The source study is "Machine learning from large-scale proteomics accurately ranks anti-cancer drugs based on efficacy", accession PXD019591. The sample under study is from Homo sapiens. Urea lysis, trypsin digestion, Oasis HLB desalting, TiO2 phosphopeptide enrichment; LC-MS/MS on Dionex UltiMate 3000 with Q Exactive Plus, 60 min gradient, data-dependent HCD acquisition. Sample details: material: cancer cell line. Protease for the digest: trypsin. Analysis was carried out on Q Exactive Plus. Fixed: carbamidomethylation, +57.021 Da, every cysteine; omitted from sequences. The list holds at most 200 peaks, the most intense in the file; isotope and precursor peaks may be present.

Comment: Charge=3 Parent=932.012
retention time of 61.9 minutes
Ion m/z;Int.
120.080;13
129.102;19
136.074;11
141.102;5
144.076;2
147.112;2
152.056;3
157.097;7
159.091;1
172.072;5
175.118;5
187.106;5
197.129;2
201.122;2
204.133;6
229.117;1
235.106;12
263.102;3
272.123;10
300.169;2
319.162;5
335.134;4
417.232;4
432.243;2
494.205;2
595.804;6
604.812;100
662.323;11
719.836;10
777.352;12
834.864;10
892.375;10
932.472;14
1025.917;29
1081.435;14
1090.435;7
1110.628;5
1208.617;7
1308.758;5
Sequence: GVDFES(+79.97)S(+79.97)EDDDDDPFMNTSSLRR - 0.90
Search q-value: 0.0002 | Protein: Double-strand break repair protein MRE11 (MRE11, P49959) | Residues: 683-705 | Species: Homo sapiens | Observed mass: 2793.014 Da
Annotated peaks: {"175.12": "y1 +R", "417.23": "y7^2", "1208.62": "y10 +PFM", "604.81": "y10^2", "662.32": "y11^2 +D", "719.84": "y12^2 +D", "777.35": "y13^2 +D", "834.86": "y14^2 +D", "892.38": "y15^2 +D", "157.10": "b2 +GV", "272.12": "b3 +D", "595.80": "y10-H2O^2", "129.10": "a2", "201.12": "internal SL", "235.11": "internal DF-CO", "263.10": "internal DF", "494.21": "internal FMNT", "120.08": "Imm-F"}